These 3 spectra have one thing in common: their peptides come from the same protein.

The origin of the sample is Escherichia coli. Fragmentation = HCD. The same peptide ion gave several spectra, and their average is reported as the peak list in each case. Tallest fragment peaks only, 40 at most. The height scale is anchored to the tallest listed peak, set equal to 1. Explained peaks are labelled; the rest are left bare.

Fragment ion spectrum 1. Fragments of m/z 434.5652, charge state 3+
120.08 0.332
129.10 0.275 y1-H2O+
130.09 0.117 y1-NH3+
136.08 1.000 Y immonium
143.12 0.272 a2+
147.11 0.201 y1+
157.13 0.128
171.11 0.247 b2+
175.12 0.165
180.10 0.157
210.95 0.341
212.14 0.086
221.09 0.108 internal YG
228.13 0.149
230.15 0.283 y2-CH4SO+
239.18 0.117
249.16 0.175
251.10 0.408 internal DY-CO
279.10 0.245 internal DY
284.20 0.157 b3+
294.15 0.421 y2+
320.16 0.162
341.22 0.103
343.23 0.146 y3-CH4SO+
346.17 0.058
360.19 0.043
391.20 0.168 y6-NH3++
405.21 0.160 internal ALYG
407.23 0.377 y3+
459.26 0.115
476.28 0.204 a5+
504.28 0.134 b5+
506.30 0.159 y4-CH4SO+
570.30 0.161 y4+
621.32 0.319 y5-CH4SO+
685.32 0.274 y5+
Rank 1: VALYGIDYLM[+15.9949]K
Assignment confidence: firm
Also possible: nothing close

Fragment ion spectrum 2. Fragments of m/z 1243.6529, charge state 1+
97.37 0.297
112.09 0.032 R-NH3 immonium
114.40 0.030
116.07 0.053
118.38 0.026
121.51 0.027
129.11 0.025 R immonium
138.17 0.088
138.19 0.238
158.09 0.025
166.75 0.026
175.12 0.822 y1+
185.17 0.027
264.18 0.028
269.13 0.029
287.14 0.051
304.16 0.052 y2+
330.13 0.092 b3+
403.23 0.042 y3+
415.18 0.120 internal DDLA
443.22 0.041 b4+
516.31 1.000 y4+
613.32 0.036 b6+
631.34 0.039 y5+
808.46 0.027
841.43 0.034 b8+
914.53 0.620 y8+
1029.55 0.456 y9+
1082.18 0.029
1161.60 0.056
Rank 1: VDDLAVDLVER
Assignment confidence: firm
Also possible: nothing close

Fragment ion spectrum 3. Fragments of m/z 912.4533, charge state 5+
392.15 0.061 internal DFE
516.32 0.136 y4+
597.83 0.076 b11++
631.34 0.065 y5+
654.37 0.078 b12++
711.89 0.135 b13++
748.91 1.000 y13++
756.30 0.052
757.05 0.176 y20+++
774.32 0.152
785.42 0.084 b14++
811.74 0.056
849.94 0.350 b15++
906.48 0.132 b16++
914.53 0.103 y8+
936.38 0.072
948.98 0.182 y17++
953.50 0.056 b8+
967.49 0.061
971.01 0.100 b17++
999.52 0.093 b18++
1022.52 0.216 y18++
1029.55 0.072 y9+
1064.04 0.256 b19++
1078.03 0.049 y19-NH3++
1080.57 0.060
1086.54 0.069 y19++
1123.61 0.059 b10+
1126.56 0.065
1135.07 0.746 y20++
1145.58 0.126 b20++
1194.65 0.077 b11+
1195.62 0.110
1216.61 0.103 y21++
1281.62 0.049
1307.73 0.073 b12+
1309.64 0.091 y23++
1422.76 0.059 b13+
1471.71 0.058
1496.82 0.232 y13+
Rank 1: VKPIRDEDGLAIDFEIEGEYPQFGNNDPRVDDLAVDLVER
Assignment confidence: firm
Also possible: nothing close

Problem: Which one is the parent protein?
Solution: Formate acetyltransferase 1 (pflB, P09373).

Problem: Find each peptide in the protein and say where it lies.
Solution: VALYGIDYLMK (185-195), VKPIRDEDGLAIDFEIEGEYPQFGNNDPRVDDLAVDLVER (545-584), VDDLAVDLVER (574-584).

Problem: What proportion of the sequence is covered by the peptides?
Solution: 51 of 760 residues, which is 7%.